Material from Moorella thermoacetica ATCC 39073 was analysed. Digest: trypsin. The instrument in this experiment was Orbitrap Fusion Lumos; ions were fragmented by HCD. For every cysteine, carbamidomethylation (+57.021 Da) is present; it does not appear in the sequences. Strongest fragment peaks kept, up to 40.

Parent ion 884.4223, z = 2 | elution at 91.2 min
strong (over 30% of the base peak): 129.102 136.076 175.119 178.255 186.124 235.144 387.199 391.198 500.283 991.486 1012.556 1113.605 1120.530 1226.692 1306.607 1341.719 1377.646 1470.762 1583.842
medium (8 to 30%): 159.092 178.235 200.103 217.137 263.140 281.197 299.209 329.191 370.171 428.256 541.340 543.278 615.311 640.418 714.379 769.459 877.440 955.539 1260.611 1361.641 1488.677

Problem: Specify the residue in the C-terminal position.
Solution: That is arginine (R).

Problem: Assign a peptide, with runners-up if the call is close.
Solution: YVQAWENYVDLPDR, secure

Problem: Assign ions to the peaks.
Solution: 136.076: immonium Y, 159.092: immonium W, 175.119: y1+, 200.103: internal-QA, 235.144: a2+, 263.140: b2+, 370.171: y3-NH3+, 387.199: y3+, 391.198: b3+, 500.283: y4+, 615.311: y5+, 714.379: y6+, 877.440: y7+, 991.486: y8+, 1120.530: y9+, 1306.607: y10+, 1377.646: y11+, 1488.677: y12-NH3+
Another precursor seems to contribute: GKLEDLTGWEVIVGPR [z=2] - 186.124: b2+, 299.209: b3+, 329.191: y3+, 543.278: b5+, 640.418: y6+, 769.459: y7+, 955.539: y8+, 1012.556: y9+, 1113.605: y10+, 1226.692: y11+, 1341.719: y12+, 1470.762: y13+, 1583.842: y14+